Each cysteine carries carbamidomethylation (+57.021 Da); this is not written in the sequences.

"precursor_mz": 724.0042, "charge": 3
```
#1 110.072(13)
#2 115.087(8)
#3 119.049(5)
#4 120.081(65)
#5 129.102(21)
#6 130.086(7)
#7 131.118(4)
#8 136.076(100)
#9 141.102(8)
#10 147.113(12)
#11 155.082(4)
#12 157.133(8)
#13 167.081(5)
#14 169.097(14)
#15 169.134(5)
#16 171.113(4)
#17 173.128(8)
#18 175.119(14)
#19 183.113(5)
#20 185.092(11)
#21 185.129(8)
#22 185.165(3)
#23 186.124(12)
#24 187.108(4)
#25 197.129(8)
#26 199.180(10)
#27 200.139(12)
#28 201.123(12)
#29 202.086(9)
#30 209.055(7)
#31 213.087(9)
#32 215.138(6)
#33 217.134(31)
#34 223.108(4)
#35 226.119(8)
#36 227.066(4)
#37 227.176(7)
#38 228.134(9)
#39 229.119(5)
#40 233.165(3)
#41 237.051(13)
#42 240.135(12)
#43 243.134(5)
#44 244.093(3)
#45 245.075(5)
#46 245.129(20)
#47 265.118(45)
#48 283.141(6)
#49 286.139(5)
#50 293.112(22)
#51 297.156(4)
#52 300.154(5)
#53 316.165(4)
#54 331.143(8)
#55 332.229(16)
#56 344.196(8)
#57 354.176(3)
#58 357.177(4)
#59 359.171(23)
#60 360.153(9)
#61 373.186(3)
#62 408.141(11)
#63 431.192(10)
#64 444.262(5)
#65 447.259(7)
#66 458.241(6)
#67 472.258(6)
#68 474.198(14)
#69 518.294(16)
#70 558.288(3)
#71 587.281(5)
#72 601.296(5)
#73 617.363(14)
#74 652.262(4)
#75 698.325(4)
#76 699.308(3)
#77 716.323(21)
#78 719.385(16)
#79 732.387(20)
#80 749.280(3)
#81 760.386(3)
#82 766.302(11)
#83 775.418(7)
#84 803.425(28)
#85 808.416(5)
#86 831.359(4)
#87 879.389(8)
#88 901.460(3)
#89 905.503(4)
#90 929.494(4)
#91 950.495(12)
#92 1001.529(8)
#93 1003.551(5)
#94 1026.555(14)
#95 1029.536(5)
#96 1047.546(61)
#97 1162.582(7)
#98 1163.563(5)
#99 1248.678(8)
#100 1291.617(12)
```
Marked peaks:
Y immonium: 136.076
F immonium: 120.081
y10: 1047.546
a2: 265.118
internal PF-CO: 217.134
y8: 803.425
internal PFN: 359.171
b2: 293.112
y1-H2O: 129.102
internal PFNIED: 716.323
internal PF: 245.129
y7: 732.387
y5: 518.294
y3: 332.229
internal DPFN: 474.198
y6: 617.363
internal GK: 186.124
y9: 950.495
y1: 147.113
y12: 1291.617
internal NI-CO: 200.139
b6: 766.302
b3: 408.141
internal DP-CO: 185.092
internal DPFA: 431.192
internal NI: 228.134
internal DP: 213.087
internal DPF: 360.153
b7: 879.389
y4: 447.259
y11: 1162.582
y1-NH3: 130.086
internal PFNI: 472.258
internal IE-CO: 215.138
internal ED: 245.075
internal PFNIE: 601.296
internal ADV: 286.139
internal IE: 243.134
y10-H2O: 1029.536
internal VA: 171.113
internal PFA: 316.165
b5: 652.262
internal NIE: 357.177
internal ED-H2O: 227.066
internal ADG: 244.093
b6-NH3: 749.280
First choice: YEDPFNIEDPFADVADGKK, 99%
Modified residues: none; Monoisotopic mass: 2168.9902 Da; Cleavages seen: 15 of 18; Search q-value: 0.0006; Order not fixed by the main ion series: Y1-E2, P4-F5, G17-K18

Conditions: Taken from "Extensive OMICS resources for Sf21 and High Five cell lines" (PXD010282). The study covers Spodoptera frugiperda and Trichoplusia ni. Recorded for this sample: strain: Sf21; material: cells; extract: tryptic peptides, high pH reversed-phase prefractionated; method: MaxQuant Andromeda peak list, HCD FTMS. Digestion protease: trypsin. The peak lists were processed by MaxQuant, which moves fragments of known charge to their 1+ m/z.